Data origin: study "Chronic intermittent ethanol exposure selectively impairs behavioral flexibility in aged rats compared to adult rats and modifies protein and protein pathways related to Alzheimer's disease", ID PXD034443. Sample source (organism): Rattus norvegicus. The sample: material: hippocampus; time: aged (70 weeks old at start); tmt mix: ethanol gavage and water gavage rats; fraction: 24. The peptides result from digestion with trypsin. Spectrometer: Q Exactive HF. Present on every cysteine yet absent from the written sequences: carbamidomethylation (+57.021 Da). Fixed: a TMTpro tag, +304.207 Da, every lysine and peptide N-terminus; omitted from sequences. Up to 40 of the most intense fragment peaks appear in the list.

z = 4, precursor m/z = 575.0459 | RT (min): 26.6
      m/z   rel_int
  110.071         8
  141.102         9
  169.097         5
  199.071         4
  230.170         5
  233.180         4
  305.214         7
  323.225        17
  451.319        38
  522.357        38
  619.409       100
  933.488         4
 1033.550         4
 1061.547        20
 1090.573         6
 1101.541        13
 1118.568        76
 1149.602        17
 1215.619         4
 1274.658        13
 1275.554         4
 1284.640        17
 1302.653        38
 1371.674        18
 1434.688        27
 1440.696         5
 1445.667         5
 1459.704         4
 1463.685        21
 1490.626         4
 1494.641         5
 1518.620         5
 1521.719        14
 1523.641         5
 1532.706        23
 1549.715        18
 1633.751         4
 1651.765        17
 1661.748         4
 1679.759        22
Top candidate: CRPNTQGPSCSEPAK (confidence 0.99)
Chemical formula: C82[13C]14H159N25[15N]4O31S2; Theoretical neutral mass: 2296.1549 Da; Error: -0.2 ppm; Source protein: Laminin subunit alpha-5 (Lama5, F1MAN8); Residues: 854-868; Species: Rattus norvegicus; Order taken from the database: C1-T5, C10-S11
Peak identities: internal PA-28 (141.102), internal PA (169.097), intact tag (305.214), y(1) (451.319), y(2) (522.357), y(3) (619.409), b(5) (933.488), a(6) (1033.550), b(6) (1061.547), a(7) (1090.573), b(7)-17 (1101.541), b(7) (1118.568), b(8) (1215.619), a(9) (1274.658), b(9)-18 (1284.640), b(9) (1302.653), b(10)-17 (1445.667), a(11) (1521.719), b(11) (1549.715)